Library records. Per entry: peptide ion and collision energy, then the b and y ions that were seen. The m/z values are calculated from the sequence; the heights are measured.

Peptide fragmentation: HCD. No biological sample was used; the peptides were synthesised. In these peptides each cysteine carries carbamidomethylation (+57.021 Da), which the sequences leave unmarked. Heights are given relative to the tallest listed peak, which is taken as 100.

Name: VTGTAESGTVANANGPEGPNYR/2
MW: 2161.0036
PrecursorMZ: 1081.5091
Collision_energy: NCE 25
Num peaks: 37
175.119 11 y1
201.123 4 b2
338.182 8 y2
359.193 5 b4
430.230 6 b5
549.278 14 y4
559.272 13 b6
606.299 41 y5
646.304 6 b7
703.326 7 b8
735.342 2 y6
804.373 15 b9
832.395 27 y7
866.898 4 y17 2+
889.416 51 y8
902.416 5 y18 2+
903.442 18 b10
952.940 2 y19 2+
974.479 13 b11
981.451 13 y20 2+
1003.459 48 y9
1031.975 5 y21 2+
1074.496 33 y10
1088.522 8 b12
1159.559 12 b13
1188.539 53 y11
1259.576 100 y12
1273.602 8 b14
1330.623 4 b15
1358.645 29 y13
1459.692 16 y14
1516.714 31 y15
1556.719 7 b17
1603.746 35 y16
1732.789 15 y17
1803.826 7 y18
1987.899 2 b21

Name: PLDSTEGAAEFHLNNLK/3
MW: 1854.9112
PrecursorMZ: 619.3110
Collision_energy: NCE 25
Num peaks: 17
147.113 4 y1
211.144 26 b2
326.171 17 b3
369.716 4 y6 2+
443.251 9 y7 2+
488.283 4 y4
607.320 22 y11 2+
628.283 4 b12 2+
671.841 9 y12 2+
722.365 13 y13 2+
738.426 9 y6
765.881 22 y14 2+
798.868 4 b15 2+
823.394 100 y15 2+
879.936 30 y16 2+
885.494 9 y7
1085.574 4 y9

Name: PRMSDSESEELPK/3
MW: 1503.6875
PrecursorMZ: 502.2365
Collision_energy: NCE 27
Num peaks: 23
147.113 10 y1
244.166 58 y2
254.161 6 b2
294.134 26 b5 2+
337.650 20 b6 2+
351.687 12 y6 2+
357.250 12 y3
385.202 2 b3
402.171 23 b7 2+
445.687 9 b8 2+
472.234 7 b4
486.292 25 y4
510.209 3 b9 2+
574.730 7 b10 2+
587.261 49 b5
615.335 26 y5
674.293 39 b6
702.367 100 y6
803.335 28 b7
831.409 13 y7
890.367 6 b8
918.441 5 y8
1148.452 4 b10

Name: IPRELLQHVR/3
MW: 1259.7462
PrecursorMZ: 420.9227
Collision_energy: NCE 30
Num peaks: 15
175.119 9 y1
206.127 5 y3 2+
248.648 1 b4 2+
274.187 7 y2
305.190 2 b5 2+
411.246 21 y3
496.288 7 b4
525.812 4 y8 2+
539.305 15 y4
574.338 100 y9 2+
609.372 17 b5
652.389 3 y5
722.456 9 b6
850.515 4 b7
894.516 2 y7

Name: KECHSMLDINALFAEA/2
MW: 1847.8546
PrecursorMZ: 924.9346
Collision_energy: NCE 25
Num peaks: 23
258.145 2 b2
290.135 7 y3
437.203 18 y4
550.287 6 y5
555.234 5 b4
557.755 3 b9 2+
614.776 13 b10 2+
621.324 2 y6
642.266 3 b5
650.295 80 b11 2+
706.837 87 b12 2+
735.367 3 y7
773.307 5 b6
780.371 100 b13 2+
815.889 93 b14 2+
848.451 3 y8
880.411 79 b15 2+
886.391 11 b7
1001.418 10 b8
1114.502 11 b9
1228.545 5 b10
1299.582 7 b11
1412.666 13 b12

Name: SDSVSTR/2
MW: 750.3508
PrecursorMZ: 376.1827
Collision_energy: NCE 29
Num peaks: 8
175.119 27 y1
203.066 46 b2
276.167 7 y2
290.098 9 b3
363.199 76 y3
462.267 29 y4
549.299 100 y5
664.326 15 y6

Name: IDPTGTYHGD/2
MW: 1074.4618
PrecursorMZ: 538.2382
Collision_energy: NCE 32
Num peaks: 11
191.066 2 y2
229.118 17 b2
328.125 13 y3
424.183 100 y8 2+
481.696 3 y9 2+
491.188 4 y4
592.236 3 y5
649.258 25 y6
750.305 27 y7
847.358 31 y8
962.385 5 y9

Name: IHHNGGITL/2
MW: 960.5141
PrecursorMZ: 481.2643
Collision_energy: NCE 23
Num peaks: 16
132.102 12 y1
233.150 79 y2
251.150 6 b2
308.651 4 b6 2+
346.234 1 y3
365.193 29 b7 2+
388.209 4 b3
415.717 100 b8 2+
424.722 6 y8 2+
502.252 3 b4
559.274 1 b5
616.295 17 b6
711.378 7 y7
729.379 85 b7
830.427 13 b8
848.437 3 y8

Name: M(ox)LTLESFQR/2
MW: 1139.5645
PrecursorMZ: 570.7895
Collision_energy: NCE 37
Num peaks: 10
175.119 20 y1
261.127 41 b2
303.178 5 y2
362.174 11 b3
450.246 8 y3
537.278 55 y4
666.321 51 y5
779.405 60 y6
880.452 100 y7
993.536 15 y8